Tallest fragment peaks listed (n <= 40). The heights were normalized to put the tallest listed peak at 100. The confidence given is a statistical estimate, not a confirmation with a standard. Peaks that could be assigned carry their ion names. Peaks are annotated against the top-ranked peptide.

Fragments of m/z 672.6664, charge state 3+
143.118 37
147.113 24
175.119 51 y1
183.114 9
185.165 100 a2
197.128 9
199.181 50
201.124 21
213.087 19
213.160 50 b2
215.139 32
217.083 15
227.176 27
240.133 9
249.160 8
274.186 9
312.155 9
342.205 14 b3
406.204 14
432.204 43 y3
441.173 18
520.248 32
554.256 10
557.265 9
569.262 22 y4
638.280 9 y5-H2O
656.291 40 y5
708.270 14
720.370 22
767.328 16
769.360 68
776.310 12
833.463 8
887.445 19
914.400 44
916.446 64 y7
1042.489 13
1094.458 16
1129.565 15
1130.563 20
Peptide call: LVELSSEDNIFLSHPC(cam)R
Chance of being right: 90%
Elemental formula: C87H138N24O29S
Monoisotopic mass: 2014.9782 Da
Precursor mass error: -0.4 ppm
Intensity explained: 38%
Cleavages seen: 7 of 16
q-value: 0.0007
Residues the ladder does not order: L1-V2, L4-I10, F11-L12, P15-C16

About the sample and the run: The analysed material came from Arabidopsis thaliana. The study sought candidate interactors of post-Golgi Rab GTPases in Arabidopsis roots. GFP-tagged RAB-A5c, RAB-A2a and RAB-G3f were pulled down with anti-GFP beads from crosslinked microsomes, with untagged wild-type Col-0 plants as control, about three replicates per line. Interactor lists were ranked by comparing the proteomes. Experimental condition: strain: Col-0; material: roots; treatment: naphthyl acetic acid; dose: 5 µM; time: 3 days after treatment (17 days growth); medium: 0.3x Murashige and Skoog, 1% sucrose, liquid; extract: anti-GFP co-immunoprecipitation of crosslinked microsomes. Proteins were proteolysed with trypsin. Data acquired on Q Exactive.